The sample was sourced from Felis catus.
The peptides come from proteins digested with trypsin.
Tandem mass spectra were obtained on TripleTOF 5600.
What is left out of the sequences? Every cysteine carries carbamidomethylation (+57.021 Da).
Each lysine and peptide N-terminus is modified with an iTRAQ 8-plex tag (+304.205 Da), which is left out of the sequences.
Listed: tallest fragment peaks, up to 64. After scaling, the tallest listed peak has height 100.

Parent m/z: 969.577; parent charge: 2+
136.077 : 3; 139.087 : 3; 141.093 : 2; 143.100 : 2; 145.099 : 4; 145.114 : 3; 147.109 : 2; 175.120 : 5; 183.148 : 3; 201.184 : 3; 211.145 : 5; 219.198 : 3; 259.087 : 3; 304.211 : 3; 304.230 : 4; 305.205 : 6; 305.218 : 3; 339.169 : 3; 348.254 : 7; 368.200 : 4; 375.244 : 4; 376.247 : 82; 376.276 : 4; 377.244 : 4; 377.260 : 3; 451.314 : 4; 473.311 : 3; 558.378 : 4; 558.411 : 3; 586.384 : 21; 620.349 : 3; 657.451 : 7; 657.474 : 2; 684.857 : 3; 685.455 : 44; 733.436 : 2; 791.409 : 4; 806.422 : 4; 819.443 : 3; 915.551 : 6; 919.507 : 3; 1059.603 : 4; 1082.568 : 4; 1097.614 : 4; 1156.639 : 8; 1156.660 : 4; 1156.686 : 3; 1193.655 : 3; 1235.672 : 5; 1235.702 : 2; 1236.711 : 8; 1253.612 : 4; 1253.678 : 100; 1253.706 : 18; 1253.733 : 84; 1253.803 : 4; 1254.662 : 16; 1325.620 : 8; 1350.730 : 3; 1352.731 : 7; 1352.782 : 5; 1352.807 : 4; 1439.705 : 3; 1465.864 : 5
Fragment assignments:
ion	m/z
y1	175.12
y5	620.35
y8	915.55
y10	1059.60
y11	1156.64
y12	1253.71
y13	1352.78
y14	1465.86
y14(2+)	733.44
b1	376.25
b2	473.31
b3	586.38
b4	685.46
y12-H2O	1235.70
a1	348.25
int(PPGS)	339.17
Sequence: APLVPPGSPVVNALFR, 99%
Calculated monoisotopic mass: 1937.1405 Da
Bond coverage: 9 of 15
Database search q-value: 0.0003
Source protein: Inositol-3-phosphate synthase 1 (ISYNA1, A0ABI8ANK3)
Position in protein: 584-599
Protein's organism: Felis catus
Measured neutral mass: 1937.139 Da
Order taken from the database: G7-S8, P9-V11, N12-F15